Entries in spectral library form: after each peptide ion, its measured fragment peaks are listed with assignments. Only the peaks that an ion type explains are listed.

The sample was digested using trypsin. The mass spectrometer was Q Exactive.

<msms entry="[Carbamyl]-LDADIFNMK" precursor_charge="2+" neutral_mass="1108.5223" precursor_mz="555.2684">
<mz>953.45 838.42 767.38 652.35 539.26 522.24 490.23 458.19 415.18 392.20 376.19 375.20 375.17 315.17 302.10 300.16 278.15 272.12 262.12 229.12 201.12 187.07 159.08 157.10 147.11 130.09 129.10 120.08 104.05 86.10 84.08</mz>
<intensity>204 258 263 210 287 43 19 33 98 253 19 58 106 18 157 66 119 241 106 205 155 34 27 402 120 59 697 143 50 1000 79</intensity>
<annotation>"y8+" "y7+" "y6+" "y5+" "y4+" "y4-NH3+" "int(DIFN)" "b4+" "int(DADI)" "y3+" "int(DIF)" "int(IFN)" "y3-NH3+" "a3+" "int(DAD)" "int(ADI)" "y2+" "b2+" "int(FN)" "int(DI)" "int(DI-CO)" "int(DA)" "int(DA-CO)" "b1+" "y1+" "y1-NH3+" "a1+" "immonium F" "immonium M" "immonium L/I" "immonium K-NH3"</annotation>
</msms>
Confidence: 0.85